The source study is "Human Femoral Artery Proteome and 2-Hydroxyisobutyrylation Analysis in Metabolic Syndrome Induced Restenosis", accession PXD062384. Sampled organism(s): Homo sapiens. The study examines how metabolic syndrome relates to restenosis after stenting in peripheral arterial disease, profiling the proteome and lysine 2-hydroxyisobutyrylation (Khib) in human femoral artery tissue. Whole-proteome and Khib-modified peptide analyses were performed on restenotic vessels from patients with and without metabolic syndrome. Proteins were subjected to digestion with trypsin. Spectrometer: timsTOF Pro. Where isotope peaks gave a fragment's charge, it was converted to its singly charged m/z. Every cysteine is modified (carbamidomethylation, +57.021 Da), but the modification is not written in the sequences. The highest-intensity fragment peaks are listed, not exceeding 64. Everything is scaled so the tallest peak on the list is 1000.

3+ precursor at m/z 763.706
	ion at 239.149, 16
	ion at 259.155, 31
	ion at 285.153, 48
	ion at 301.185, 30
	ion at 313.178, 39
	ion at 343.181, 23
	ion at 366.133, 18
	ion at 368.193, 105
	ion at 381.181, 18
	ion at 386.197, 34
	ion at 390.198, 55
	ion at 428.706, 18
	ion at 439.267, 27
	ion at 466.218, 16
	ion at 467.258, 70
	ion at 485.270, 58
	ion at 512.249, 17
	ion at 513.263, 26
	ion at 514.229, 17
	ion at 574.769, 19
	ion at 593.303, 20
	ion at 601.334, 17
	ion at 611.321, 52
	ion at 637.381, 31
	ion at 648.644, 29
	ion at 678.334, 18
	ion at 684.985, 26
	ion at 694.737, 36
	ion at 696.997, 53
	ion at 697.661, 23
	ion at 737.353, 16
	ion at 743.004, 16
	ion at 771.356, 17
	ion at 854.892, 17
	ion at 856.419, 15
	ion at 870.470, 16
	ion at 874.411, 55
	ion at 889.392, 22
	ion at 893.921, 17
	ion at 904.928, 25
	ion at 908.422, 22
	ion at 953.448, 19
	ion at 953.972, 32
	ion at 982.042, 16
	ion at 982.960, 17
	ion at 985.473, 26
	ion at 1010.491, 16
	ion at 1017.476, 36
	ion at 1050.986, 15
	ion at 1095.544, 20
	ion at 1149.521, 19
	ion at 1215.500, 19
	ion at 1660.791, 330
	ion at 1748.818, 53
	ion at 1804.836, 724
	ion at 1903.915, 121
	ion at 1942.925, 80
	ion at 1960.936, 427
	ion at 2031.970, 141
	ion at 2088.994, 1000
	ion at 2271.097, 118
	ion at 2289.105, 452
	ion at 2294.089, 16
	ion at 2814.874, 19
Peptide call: TVGAGVGSPSSQLYEHTVEGGEK
Certainty: 99%
Not ruled out: none close
Mods: none
Formula: C97H153N27O37
Explained intensity: 78%
Cleavages seen: 11 of 22
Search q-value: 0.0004
Organism: Homo sapiens
Observed mass: 2288.096 Da
Cleavage: one end was not made by the enzyme
Order not shown by the fragments: T1-V2, P9-L13, H16-E19, G20-K23
Peak labels: 368.193 [b5-H2O], 386.197 [b5], 390.198 [y4], 428.706 [y8 2+], 467.258 [b6-H2O], 485.270 [b6], 574.769 [y10 2+], 611.321 [b8-H2O], 696.997 [y21 3+], 856.419 [y8], 874.411 [y16 2+], 893.921 [y17-H2O 2+], 985.473 [y9], 1010.491 [b12-H2O], 1660.791 [y15], 1804.836 [y17], 1903.915 [y18], 1942.925 [y19-H2O], 1960.936 [y19], 2031.970 [y20], 2088.994 [y21], 2289.105 [precursor]